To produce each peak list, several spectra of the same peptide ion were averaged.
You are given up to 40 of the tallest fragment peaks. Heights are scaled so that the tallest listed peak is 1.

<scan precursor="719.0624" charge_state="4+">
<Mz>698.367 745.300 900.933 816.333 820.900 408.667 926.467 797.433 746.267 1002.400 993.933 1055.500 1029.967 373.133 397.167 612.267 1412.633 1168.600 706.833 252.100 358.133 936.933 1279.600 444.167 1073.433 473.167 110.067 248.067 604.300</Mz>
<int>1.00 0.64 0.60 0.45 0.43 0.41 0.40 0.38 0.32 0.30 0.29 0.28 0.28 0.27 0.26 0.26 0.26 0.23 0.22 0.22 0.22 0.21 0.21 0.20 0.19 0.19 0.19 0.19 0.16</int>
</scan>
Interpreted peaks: a(1) at 110.067, b(2) at 252.100, int DAAD at 373.133, b(3)-H2O at 397.167, b(7) 2+ at 408.667, b(5)-H2O at 612.267, y(6) at 698.367, y(12) 2+ at 706.833, b(6) at 745.300, y(7) at 797.433, b(7) at 816.333, y(14) 2+ at 820.900, y(15) 2+ at 900.933, y(8) at 926.467, y(17) 2+ at 993.933, b(9) at 1002.400, y(9) at 1055.500, b(10) at 1073.433, y(10) at 1168.600, y(11)-H2O at 1279.600, y(12) at 1412.633
Best hit: HNYSQDAADAC[Carbamidomethyl]DIDEIEEVPTTSHR
Chance of being right: 0.99
PTMs: carbamidomethylation on C11; Theoretical neutral mass: 2872.2206 Da; Intensity explained: 81%; Bond coverage: 13 of 24

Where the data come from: Source species: Rattus norvegicus. The experiment used CID for fragmentation.